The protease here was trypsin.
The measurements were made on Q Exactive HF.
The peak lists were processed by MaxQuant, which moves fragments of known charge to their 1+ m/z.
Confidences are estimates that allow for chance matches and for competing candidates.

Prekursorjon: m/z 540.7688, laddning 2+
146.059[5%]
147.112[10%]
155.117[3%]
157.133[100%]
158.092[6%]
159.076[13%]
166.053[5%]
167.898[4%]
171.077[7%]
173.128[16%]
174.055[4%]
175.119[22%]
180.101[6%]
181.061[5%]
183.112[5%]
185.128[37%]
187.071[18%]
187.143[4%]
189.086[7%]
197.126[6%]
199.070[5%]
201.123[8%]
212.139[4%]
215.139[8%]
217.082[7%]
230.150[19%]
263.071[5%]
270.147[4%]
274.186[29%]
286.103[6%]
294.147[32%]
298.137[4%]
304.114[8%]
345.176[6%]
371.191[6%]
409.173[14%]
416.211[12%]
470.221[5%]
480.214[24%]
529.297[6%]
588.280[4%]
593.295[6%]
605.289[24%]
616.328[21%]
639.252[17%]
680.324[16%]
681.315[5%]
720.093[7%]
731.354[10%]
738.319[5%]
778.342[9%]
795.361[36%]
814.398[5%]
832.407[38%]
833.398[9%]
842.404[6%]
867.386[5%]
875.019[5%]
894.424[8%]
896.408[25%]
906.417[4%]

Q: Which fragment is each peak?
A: y1 at 147.11, y2 at 294.15, y3 at 409.17, y4 at 480.21, y5 at 593.30, y6 at 680.32, y7 at 795.36, y8 at 896.41, b2 at 185.13, y2-CH4SO at 230.15, y3-CH4SO at 345.18, y4-CH4SO at 416.21, y5-CH4SO at 529.30, y6-CH4SO at 616.33, y7-CH4SO at 731.35, y8-CH4SO at 832.41, b5-H2O at 470.22, a2 at 157.13, internal AD-CO at 159.08, internal SL-CO at 173.13, internal SL-H2O at 183.11, internal AD at 187.07, internal LT-CO at 187.14, internal TD-CO at 189.09, internal LT-H2O at 197.13, internal TD-H2O at 199.07, internal SL at 201.12, internal LT at 215.14, internal TD at 217.08, internal DM[+15.9949] at 263.07, internal TDS-H2O at 286.10, internal TDS at 304.11

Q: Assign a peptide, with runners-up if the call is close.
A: ALTDSLADM[+15.9949]K - fairly high

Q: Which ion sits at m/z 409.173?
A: The signal at m/z 409.173 corresponds to y3, namely the last 3 residues (DMK), charge 1+.

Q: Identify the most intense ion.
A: m/z 157.133: a2, the first 2 residues (AL), charge 1+, minus CO.

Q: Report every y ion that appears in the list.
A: y1, y2, y3, y4, y5, y6, y7 and y8.